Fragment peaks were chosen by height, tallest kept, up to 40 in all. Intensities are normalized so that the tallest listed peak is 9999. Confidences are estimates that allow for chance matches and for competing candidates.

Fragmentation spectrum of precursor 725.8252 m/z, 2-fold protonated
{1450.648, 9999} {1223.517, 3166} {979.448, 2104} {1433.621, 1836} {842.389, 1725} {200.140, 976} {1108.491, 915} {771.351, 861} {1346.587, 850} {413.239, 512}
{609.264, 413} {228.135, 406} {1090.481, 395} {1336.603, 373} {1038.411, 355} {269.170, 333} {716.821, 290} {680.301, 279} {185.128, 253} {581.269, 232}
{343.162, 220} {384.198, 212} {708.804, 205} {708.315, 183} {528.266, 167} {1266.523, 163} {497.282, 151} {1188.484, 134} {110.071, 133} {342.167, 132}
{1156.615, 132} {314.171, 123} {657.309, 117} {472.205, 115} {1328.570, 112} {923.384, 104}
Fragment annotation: 110.07 is imm(H), 185.13 is y_1, 200.14 is a_2, 228.14 is b_2, 314.17 is y_2, 343.16 is b_3, 413.24 is y_3, 472.21 is b_4, 528.27 is y_4, 581.27 is a_5, 609.26 is b_5, 657.31 is y_5, 680.30 is b_6, 716.82 is p-H2O++, 771.35 is y_6, 842.39 is y_7, 923.38 is b_8, 979.45 is y_8, 1038.41 is b_9, 1090.48 is y_9-H2O, 1108.49 is y_9, 1223.52 is y_10, 1266.52 is b_11, 1336.60 is y_11, 1450.65 is p
Suggested sequence: NIDEHANEDVER[+10.0083] (confidence 99%)
PTMs: a heavy SILAC label on R12 | Formula: C51[13C]6H89N15[15N]4O25 | Theoretical neutral mass: 1449.6360 Da | Precursor error: -0.1 ppm | From protein: Ras-related protein Rab-10 (RAB10, P61026) | Location: 106-117 | Observed mass: 1449.636 Da | Order not fixed by the main ion series: none

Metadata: The analysed material came from Homo sapiens. Recorded for this sample: strain: Jurkat T cells with heavy-labelled Raji B cells; material: PD-1-OST affinity-purified complexes from cell lysate; extract: Strep-Tactin affinity purification. The protease here was trypsin. MS instrument: Orbitrap Fusion Lumos. The software merged each recognised isotope cluster into one peak at charge 1.